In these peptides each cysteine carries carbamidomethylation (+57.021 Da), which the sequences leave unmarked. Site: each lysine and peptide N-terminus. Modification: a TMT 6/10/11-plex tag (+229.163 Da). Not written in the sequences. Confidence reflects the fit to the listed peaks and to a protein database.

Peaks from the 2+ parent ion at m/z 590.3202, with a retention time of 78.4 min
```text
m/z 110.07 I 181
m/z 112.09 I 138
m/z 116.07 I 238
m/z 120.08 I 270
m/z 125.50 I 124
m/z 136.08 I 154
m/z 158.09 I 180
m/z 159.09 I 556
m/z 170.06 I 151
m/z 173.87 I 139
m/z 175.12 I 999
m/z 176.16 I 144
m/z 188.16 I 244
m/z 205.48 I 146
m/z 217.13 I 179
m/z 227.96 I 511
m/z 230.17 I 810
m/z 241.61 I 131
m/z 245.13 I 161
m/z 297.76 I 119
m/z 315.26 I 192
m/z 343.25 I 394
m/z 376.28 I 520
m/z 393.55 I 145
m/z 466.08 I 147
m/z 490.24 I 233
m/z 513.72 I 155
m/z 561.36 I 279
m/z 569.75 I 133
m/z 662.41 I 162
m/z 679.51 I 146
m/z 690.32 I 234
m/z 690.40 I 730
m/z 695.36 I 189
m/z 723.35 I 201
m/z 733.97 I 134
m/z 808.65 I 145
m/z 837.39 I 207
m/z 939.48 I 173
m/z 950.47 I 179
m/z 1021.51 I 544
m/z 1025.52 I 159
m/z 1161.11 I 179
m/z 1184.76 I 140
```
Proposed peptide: LFAEWER (95%)
Formula: C53[13C]4H83N12[15N]O14; Mass error: -2.4 ppm; Neutral mass: 1178.626 Da
Explained peaks:
| m/z | ion |
|---|---|
| 175.12 | y1 |
| 230.17 | whole tag |
| 690.40 | b4 |
| 159.09 | immonium W |
| 343.25 | b1 |
| 561.36 | b3 |
| 120.08 | immonium F |
| 690.32 | y5 |
| 490.24 | y3 |
| 837.39 | y6 |
| 315.26 | a1 |
| 158.09 | y1-NH3 |
| 662.41 | a4 |
| 112.09 | immonium R-NH3 |

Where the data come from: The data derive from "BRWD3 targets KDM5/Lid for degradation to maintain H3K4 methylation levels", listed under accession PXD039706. The material is from Drosophila melanogaster. Recorded for this sample: material: embryos; time: 18-24 h after egg laying; extract: anti-HA immunoprecipitation; mixed conditions: BRWD3-HA IP and Oregon-R control IP, 3 replicates each. The proteins underwent trypsin digestion. The mass spectrometer used was Orbitrap Fusion, with HCD as the fragmentation method.